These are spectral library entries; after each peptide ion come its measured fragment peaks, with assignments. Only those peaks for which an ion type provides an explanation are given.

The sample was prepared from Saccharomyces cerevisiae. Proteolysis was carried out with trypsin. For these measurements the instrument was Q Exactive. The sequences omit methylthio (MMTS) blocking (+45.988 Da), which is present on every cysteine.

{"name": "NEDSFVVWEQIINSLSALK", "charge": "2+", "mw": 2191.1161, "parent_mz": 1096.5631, "peakList": [[244.09,331,"b2+"],[359.12,151,"b3+"],[446.15,115,"b4+"],[575.21,192,"b5-H2O+"],[576.19,124,"b5-NH3+"],[593.21,136,"b5+"],[675.26,167,"b6-NH3+"],[692.28,114,"b6+"],[732.42,141,"y7+"],[845.51,333,"y8+"],[1215.69,502,"y11+"],[1401.77,1000,"y12+"],[1500.83,867,"y13+"],[1599.90,183,"y14+"]]}
Probability: 0.99

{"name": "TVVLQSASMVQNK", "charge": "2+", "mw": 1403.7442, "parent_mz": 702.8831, "peakList": [[101.07,188,"immonium Q"],[129.10,303,"y1-H2O+"],[130.09,105,"y1-NH3+"],[147.11,192,"y1+"],[173.13,686,"a2+"],[185.16,139,"internal-VL-CO"],[201.12,1000,"b2+"],[213.16,56,"internal-VL"],[228.13,52,"internal-VQ"],[261.16,220,"y2+"],[300.19,518,"b3+"],[341.22,56,"internal-VLQ"],[372.19,138,"y3-NH3+"],[389.21,140,"y3+"],[413.28,101,"b4+"],[488.29,113,"y4+"],[619.33,58,"y5+"],[706.36,195,"y6+"],[777.40,135,"y7+"],[864.42,482,"y8+"],[975.46,170,"y9-NH3+"],[992.48,266,"y9+"],[1105.57,274,"y10+"],[1204.63,164,"y11+"]]}
Probability: 0.90

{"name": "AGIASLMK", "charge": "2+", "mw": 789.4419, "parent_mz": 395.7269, "peakList": [[60.04,45,"immonium S"],[84.08,94,"immonium K-NH3"],[86.10,1000,"immonium L/I"],[101.07,27,"a2+"],[104.05,82,"immonium M"],[129.07,36,"b2+"],[129.10,117,"y1-H2O+"],[130.09,64,"y1-NH3+"],[147.11,129,"y1+"],[173.13,438,"internal-SL-CO"],[201.12,73,"internal-SL"],[242.15,14,"b3+"],[278.15,45,"y2+"],[478.27,38,"y4+"],[549.30,109,"y5+"],[662.39,14,"y6+"],[719.41,24,"y7+"]]}
Probability: 0.99

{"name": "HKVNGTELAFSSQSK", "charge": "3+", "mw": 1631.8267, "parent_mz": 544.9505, "peakList": [[120.08,444,"immonium F"],[129.10,1000,"y1-H2O+"],[130.09,410,"y1-NH3+"],[147.11,638,"y1+"],[225.12,316,"y4++"],[234.14,98,"y2+"],[449.23,124,"y4+"],[536.26,416,"y5+"],[683.33,621,"y6+"],[754.36,553,"y7+"],[766.38,189,"b7+"]]}
Probability: 0.99

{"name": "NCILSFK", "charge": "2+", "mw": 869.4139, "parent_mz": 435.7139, "peakList": [[84.08,138,"immonium K-NH3"],[86.10,1000,"immonium L/I"],[87.06,117,"a1+"],[120.08,187,"immonium F"],[129.10,189,"y1-H2O+"],[130.09,64,"y1-NH3+"],[147.11,147,"y1+"],[201.12,24,"internal-LS"],[236.05,112,"a2+"],[264.05,66,"b2+"],[294.18,109,"y2+"],[381.21,181,"y3+"],[476.28,19,"y4-H2O+"],[494.30,241,"y4+"],[607.38,84,"y5+"]]}
Probability: 0.99

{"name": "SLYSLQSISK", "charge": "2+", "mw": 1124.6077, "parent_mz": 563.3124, "peakList": [[84.04,54,"immonium Q-NH3"],[84.08,148,"immonium K-NH3"],[86.10,675,"immonium L/I"],[101.07,64,"immonium Q"],[129.10,190,"y1-H2O+"],[130.09,81,"y1-NH3+"],[136.08,712,"immonium Y"],[147.11,139,"y1+"],[173.13,1000,"a2+"],[201.12,290,"b2+"],[223.11,81,"internal-YS-CO"],[234.14,83,"y2+"],[251.10,76,"internal-YS"],[329.18,50,"internal-SLQ"],[346.18,26,"b3-H2O+"],[347.23,28,"y3+"],[364.19,22,"b3+"],[416.21,21,"internal-SLQS"],[434.26,134,"y4+"],[545.29,24,"y5-NH3+"],[675.40,153,"y6+"],[762.43,327,"y7+"],[907.48,27,"y8-H2O+"],[925.50,333,"y8+"]]}
Probability: 0.99